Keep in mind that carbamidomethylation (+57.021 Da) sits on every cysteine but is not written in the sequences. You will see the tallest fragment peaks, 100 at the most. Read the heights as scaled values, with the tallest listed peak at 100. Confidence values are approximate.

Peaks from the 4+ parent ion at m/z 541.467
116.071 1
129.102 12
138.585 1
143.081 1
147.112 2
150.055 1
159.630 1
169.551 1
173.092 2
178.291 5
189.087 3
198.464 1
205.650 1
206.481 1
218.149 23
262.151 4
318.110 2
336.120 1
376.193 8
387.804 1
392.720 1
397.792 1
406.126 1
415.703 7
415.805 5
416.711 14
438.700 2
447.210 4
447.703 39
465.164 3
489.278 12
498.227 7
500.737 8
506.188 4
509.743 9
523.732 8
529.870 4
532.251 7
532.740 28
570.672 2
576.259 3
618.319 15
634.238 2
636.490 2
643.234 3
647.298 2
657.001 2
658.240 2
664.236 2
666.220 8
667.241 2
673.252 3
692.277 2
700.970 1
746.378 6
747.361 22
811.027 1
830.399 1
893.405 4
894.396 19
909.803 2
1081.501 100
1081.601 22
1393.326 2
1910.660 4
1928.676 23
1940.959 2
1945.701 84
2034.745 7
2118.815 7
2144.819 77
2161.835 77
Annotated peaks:
- y(1) +K, 147.112
- y(2) +A, 218.149
- y(6), 576.259
- y(7) +A, 647.298
- y(9)++ +GK, 416.711
- y(20), 2034.745
- b(12)++, 666.220
- b(14)+++ +GK, 506.188
- b(15)+++ +A, 529.870
- b(19), 1945.701
- y(1)-H2O, 129.102
- b(19)-NH3, 1928.676
Peptide call: KGTGDCSDEEVDGKADGADAK plus a calcium ion in place of two protons (+37.947 Da), site not determined, probability 40%; else something else, probability 60%
Observed mass: 2161.839 Da

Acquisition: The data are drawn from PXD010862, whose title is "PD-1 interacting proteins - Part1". Species sampled: Mus musculus. Conditions of this sample: material: CD4+ effector T cells; extract: Strep-Tactin affinity purification of PD-1 complexes. Proteolytic enzyme: trypsin. Spectra from Orbitrap Fusion Lumos. These are deconvoluted peaks, so an ion of higher charge, the precursor included, can appear at its 1+ m/z.